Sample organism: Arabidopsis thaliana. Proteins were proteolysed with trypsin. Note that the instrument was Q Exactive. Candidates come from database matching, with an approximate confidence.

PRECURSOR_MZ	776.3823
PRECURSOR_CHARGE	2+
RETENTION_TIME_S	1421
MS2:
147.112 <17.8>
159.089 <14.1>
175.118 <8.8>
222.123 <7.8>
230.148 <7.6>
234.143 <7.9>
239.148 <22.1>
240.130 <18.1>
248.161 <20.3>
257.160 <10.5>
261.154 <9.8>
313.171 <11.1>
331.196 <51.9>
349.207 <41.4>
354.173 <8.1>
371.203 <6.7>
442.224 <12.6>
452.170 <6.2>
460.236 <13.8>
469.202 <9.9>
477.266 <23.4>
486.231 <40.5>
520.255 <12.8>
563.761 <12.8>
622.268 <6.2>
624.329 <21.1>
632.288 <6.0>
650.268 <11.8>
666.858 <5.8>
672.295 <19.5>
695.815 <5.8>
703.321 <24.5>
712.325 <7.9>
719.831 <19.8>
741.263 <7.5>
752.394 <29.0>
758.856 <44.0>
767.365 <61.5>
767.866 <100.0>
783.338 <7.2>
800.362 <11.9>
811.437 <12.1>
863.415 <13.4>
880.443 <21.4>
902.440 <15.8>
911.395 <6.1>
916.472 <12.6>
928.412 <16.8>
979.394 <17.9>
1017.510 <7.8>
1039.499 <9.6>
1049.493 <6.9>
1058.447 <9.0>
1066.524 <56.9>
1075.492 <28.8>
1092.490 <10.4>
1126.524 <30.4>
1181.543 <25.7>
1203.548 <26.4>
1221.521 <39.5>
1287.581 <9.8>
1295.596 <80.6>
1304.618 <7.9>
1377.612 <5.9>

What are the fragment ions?
- y1, 147.112
- immonium W, 159.089
- y2-H2O, 230.148
- b2-H2O, 239.148
- b2-NH3, 240.130
- y2, 248.161
- b2, 257.160
- y3-H2O, 331.196
- y3, 349.207
- b3-NH3, 354.173
- b3, 371.203
- y4-NH3, 460.236
- b4-NH3, 469.202
- y4, 477.266
- b4, 486.231
- y5, 624.329
- b11^2, 703.321
- y11^2, 712.325
- y6, 752.394
- prec-H2O^2, 767.365
- prec-NH3^2, 767.866
- b6-NH3, 783.338
- b6, 800.362
- y7-NH3, 863.415
- y7, 880.443
- b7-NH3, 911.395
- b7, 928.412
- y8-NH3, 1049.493
- y8, 1066.524
- b8, 1075.492
- y9, 1181.543
- b9, 1203.548
- b10-NH3, 1287.581
- y10, 1295.596
- b10, 1304.618

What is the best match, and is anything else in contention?
KQNDWQQFQTTK
Confidence: 0.99

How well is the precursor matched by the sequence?
The calculated m/z is 776.3812, so the error is +1.5 ppm.